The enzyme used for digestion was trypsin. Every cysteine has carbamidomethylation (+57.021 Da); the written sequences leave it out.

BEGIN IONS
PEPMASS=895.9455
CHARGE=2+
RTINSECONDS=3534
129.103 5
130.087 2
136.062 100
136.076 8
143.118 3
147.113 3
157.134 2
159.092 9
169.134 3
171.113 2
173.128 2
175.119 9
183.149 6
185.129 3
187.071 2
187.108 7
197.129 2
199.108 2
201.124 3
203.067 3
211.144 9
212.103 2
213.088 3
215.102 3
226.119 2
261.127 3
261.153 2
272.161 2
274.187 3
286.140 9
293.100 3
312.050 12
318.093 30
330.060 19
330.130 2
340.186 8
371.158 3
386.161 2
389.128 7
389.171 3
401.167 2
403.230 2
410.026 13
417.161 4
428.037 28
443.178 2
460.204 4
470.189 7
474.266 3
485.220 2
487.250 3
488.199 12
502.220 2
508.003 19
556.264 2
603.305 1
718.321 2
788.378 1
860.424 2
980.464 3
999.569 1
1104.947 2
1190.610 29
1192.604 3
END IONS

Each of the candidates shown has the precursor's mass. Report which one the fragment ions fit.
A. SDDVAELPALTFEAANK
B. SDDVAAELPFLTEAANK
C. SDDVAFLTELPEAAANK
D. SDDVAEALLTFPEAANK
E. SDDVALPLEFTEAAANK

The answer is E. Matched ions (b and y): 7 for A, 7 for B, 9 for C, 7 for D and 11 for E.

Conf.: confident
Ions assigned: y1-H2O at 129.103; y1-NH3 at 130.087; y1 at 147.113; b2 at 203.067; y2 at 261.153; int(DVA) at 286.140; b3 at 318.093; int(DDV) at 330.130; int(PLE) at 340.186; int(DDVA) at 401.167; y4 at 403.230; b4 at 417.161; a5 at 460.204; b5-H2O at 470.189; y5 at 474.266; b5 at 488.199; y6 at 603.305; y9 at 980.464; y11 at 1190.610